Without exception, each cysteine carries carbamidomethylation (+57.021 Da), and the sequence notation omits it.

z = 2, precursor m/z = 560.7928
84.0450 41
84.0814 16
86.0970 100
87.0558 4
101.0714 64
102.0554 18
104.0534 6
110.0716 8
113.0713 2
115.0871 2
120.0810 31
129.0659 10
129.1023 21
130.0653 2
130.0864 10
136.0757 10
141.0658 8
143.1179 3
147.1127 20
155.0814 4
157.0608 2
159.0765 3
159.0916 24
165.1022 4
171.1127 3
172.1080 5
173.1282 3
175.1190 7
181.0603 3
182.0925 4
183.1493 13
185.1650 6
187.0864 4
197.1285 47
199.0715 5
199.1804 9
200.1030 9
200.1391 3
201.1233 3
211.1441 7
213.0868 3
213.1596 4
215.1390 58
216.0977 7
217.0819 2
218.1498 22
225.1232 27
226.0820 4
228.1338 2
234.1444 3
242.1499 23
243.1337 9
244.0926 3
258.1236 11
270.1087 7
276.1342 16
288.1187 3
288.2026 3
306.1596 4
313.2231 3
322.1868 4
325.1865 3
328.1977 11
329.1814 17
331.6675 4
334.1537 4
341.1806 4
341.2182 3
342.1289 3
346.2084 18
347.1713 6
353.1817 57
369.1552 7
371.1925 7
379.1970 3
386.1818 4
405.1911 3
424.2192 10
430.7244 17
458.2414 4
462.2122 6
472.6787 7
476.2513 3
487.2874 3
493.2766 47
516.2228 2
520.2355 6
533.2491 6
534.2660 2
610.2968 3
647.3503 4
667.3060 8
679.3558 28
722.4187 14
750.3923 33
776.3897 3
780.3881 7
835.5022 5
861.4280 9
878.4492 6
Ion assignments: 147.11 [y1], 218.15 [y2], 346.21 [y3], 493.28 [y4], 679.36 [y5], 750.39 [y6], 878.45 [y7], 243.13 [b2], 371.19 [b3], 129.10 [y1-H2O], 130.09 [y1-NH3], 200.14 [y2-H2O], 201.12 [y2-NH3], 328.20 [y3-H2O], 329.18 [y3-NH3], 476.25 [y4-NH3], 331.67 [y5-NH3++], 861.43 [y7-NH3], 225.12 [b2-H2O], 353.18 [b3-H2O], 424.22 [b4-H2O], 610.30 [b5-H2O], 102.06 [a1], 215.14 [a2], 172.11 [int. QA-CO], 200.10 [int. QA], 242.15 [int. LQ], 258.12 [int. AW], 276.13 [int. FQ], 306.16 [int. WF-CO], 334.15 [int. WF], 347.17 [int. FQA], 386.18 [int. QAW], 405.19 [int. AWF], 462.21 [int. WFQ], 533.25 [int. QAWF], 84.05 [imm(E-H2O)], 84.08 [imm(K-NH3)], 86.10 [imm(L/I)], 101.07 [imm(Q)], 120.08 [imm(F)], 159.09 [imm(W)]
Ranking:
1. ELQAWFQAK - firm
Modifications: none; Formula: C53H77N13O14; Calculated mass: 1119.5713 Da; Error: -0.2 ppm; Explained intensity: 71%; Backbone bonds with an ion: 7 of 8; Protein match: Keratin 15 (krt15, A0A8C4IKQ3); Residues: 292-300; Species: Dicentrarchus labrax; Precursor neutral mass: 1119.571 Da; Stretches of unproven order: E1-L2

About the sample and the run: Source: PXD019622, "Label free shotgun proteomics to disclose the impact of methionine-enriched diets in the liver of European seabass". The sample was prepared from Dicentrarchus labrax. Recorded for this sample: material: liver; time: 85 days of feeding. The proteins underwent trypsin digestion. Instrument = Q Exactive.